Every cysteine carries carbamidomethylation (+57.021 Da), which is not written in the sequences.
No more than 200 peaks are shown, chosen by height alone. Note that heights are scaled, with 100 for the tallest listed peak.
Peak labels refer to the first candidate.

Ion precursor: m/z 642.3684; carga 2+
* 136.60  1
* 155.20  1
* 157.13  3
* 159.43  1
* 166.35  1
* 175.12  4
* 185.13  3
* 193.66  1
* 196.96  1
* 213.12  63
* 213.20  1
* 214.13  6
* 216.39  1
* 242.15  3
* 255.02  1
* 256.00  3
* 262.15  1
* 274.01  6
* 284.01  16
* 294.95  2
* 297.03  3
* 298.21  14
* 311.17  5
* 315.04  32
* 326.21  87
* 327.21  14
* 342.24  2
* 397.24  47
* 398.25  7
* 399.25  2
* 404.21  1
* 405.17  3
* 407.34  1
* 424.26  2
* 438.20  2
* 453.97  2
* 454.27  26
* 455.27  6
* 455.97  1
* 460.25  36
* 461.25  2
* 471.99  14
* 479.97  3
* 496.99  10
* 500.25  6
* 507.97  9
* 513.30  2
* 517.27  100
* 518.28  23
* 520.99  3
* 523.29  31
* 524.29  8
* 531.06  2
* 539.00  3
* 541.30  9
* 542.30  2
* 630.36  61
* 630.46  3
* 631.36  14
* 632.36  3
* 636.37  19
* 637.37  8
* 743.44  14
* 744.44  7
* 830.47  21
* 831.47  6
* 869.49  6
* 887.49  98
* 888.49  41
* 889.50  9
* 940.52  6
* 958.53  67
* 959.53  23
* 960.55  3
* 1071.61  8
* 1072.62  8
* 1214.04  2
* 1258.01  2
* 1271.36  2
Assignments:
| m/z | ion |
|---|---|
| 175.12 | y1 |
| 185.13 | a2 |
| 213.12 | b2 |
| 214.13 | b2 iso1 |
| 242.15 | internal LAG |
| 262.15 | y2 |
| 298.21 | a3 |
| 326.21 | b3 |
| 327.21 | b3 iso1 |
| 397.24 | b4 |
| 398.25 | b4 iso1 |
| 454.27 | b5 |
| 455.27 | b5 iso1 |
| 460.25 | y4 |
| 461.25 | y4 iso1 |
| 500.25 | y5-NH3 |
| 513.30 | a6 |
| 517.27 | y5 |
| 518.28 | y5 iso1 |
| 523.29 | b6-H2O |
| 524.29 | b6-H2O iso1 |
| 541.30 | b6 |
| 542.30 | b6 iso1 |
| 630.36 | y6 |
| 631.36 | y6 iso1 |
| 632.36 | y6 iso2 |
| 636.37 | b7-H2O |
| 637.37 | b7-H2O iso1 |
| 743.44 | y7 |
| 744.44 | y7 iso1 |
| 830.47 | y8 |
| 831.47 | y8 iso1 |
| 869.49 | y9-H2O |
| 887.49 | y9 |
| 888.49 | y9 iso1 |
| 889.50 | y9 iso2 |
| 940.52 | y10-H2O |
| 958.53 | y10 |
| 959.53 | y10 iso1 |
| 1071.61 | y11 |
| 1072.62 | y11 iso1 |
Best hit: (+42.01)-AVLAGSLLGPTSR
Est. probability: 0.99
Close rivals: none close
Formula: C56H98N16O18
Theoretical neutral mass: 1282.7245 Da
Error: -1.8 ppm
From protein: Large ribosomal subunit protein bL34m (MRPL34, Q9BQ48)
Precursor neutral mass: 1282.722 Da

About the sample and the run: The sample material stems from Homo sapiens. Digestion: trypsin. Fragmentation used: HCD.